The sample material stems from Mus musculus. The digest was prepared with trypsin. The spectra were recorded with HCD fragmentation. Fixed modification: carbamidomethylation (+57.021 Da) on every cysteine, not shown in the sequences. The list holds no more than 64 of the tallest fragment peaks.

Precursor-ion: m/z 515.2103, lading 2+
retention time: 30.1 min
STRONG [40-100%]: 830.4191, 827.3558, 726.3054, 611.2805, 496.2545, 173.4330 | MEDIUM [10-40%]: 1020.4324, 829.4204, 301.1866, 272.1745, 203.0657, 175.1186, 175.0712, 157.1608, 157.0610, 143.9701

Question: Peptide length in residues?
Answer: A total of 9 residues.

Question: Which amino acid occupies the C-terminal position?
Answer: The residue is arginine (R).

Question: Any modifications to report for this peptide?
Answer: None.

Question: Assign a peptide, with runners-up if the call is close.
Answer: SDTDDGTYR (firm)

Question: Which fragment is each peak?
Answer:
175.1186 → y1
496.2545 → y4
611.2805 → y5
726.3054 → y6
827.3558 → y7
203.0657 → b2
175.0712 → a2

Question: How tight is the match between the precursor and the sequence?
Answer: A theoretical m/z of 515.2096 puts the error at +1.3 ppm.

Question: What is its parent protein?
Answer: RIKEN cDNA 1700029H14 gene (1700029H14Rik, E9PY36), residues 74 to 82.